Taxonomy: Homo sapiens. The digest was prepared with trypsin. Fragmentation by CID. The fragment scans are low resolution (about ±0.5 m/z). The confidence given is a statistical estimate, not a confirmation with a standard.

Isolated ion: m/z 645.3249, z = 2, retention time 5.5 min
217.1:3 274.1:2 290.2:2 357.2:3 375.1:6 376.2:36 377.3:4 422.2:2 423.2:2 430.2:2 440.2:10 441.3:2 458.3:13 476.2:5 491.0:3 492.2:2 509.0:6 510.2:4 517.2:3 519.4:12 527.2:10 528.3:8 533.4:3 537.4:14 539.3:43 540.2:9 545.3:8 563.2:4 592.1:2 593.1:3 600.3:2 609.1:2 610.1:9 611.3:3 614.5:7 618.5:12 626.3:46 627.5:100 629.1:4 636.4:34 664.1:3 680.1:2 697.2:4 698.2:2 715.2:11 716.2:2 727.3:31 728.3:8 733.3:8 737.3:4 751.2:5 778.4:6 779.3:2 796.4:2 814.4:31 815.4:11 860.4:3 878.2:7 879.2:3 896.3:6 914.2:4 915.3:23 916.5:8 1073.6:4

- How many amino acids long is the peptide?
  The peptide is 10 residues long.

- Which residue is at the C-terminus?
  K, lysine.

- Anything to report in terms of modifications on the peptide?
  Yes, a TMT 6/10/11-plex tag on K10.

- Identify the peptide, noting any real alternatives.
  SEGTTSTSYK[+229.1629] [very high]

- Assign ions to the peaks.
  m/z 217.1: b2
m/z 274.1: b3
m/z 357.2: b4-H2O
m/z 375.1: b4
m/z 376.2: y1
m/z 377.3: y1 iso1
m/z 458.3: y6²⁺
m/z 476.2: b5
m/z 537.4: y8²⁺
m/z 539.3: y2
m/z 540.2: y2 iso1
m/z 545.3: b6-H2O
m/z 563.2: b6
m/z 626.3: y3
m/z 636.4: precursor-H2O²⁺
m/z 664.1: b7
m/z 727.3: y4
m/z 728.3: y4 iso1
m/z 733.3: b8-H2O
m/z 751.2: b8
m/z 796.4: y5-H2O
m/z 814.4: y5
m/z 815.4: y5 iso1
m/z 896.3: b9-H2O
m/z 914.2: b9
m/z 915.3: y6
m/z 916.5: y6 iso1
m/z 1073.6: y8